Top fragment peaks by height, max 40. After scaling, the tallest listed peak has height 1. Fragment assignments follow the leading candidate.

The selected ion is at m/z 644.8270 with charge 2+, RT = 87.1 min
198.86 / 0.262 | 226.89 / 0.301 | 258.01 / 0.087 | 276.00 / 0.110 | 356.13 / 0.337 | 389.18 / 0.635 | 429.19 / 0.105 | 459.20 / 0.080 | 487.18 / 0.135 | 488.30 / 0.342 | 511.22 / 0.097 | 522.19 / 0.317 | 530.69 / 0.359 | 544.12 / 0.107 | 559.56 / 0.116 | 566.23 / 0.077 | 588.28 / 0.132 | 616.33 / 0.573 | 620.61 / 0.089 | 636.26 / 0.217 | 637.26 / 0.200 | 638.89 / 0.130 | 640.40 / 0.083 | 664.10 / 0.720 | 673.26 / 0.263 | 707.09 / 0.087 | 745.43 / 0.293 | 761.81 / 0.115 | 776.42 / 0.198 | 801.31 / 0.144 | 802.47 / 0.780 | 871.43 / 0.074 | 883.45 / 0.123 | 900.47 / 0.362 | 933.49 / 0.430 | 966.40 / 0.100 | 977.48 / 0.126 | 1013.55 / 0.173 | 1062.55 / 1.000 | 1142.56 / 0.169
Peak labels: y10 at 1062.55; y8 at 802.47; y3 at 389.18; y6 at 616.33; y9 at 933.49; b9 at 900.47; y4 at 488.30; b3 at 356.13; y7 at 745.43; b6 at 673.26; b10 at 1013.55; b11 at 1142.56; b8 at 801.31; b4 at 487.18; y11++ at 588.28; y2 at 276.00; b5 at 544.12; a4 at 459.20
Candidate peptides:
* ILEMGEGAVLEK | 99%
Modifications: none
Intensity explained: 60%
Backbone bonds with an ion: 10 of 11
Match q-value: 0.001
Source protein: Propionyl-CoA carboxylase beta chain (pccB, K0NIN5)
Location: 18-29
Order not fixed by the main ion series: G7-A8

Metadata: The sample under study is from Desulfobacula toluolica Tol2. Experimental condition: strain: Tol2; material: cells. Enzymatic digestion was performed using trypsin. Spectra from Bruker Daltonics amaZon series. Low-resolution MS/MS; allow 0.5 m/z on fragment masses.